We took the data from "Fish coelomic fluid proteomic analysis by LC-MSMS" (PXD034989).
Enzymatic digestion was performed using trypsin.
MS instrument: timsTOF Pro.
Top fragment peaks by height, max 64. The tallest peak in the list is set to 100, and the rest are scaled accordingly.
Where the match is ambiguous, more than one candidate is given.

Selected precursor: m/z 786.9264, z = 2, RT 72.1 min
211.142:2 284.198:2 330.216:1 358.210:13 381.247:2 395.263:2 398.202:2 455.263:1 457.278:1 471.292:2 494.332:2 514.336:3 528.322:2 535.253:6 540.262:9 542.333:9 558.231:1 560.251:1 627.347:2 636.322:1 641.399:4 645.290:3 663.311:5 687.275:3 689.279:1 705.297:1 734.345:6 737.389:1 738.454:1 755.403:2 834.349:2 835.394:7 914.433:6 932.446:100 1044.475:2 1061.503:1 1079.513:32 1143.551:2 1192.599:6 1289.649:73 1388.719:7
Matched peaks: internal PL at 211.142, b3 at 284.198, internal PLF at 358.210, b4 at 381.247, internal PTAQ at 398.202, internal PLFP at 455.263, internal VPLF at 457.278, b5 at 494.332, y4 at 535.253, y9++ at 540.262, internal PTAQC(+57.02) at 558.231, internal PLFPTA at 627.347, y11-H2O++ at 636.322, b6 at 641.399, y5 at 663.311, internal PTAQC(+57.02)E at 687.275, y6 at 734.345, b7 at 738.454, y7 at 835.394, y8-H2O at 914.433, y8 at 932.446, y9-H2O at 1061.503, y9 at 1079.513, y10 at 1192.599, y11 at 1289.649, y12 at 1388.719
Top hit: LAVPLFPTAQC(+57.02)EVK
Reliability: 99%
Other possibilities: none in contention
Explained intensity: 90%; Measured neutral mass: 1571.838 Da; Residues whose order the peaks leave open: L1-A2, C11-K14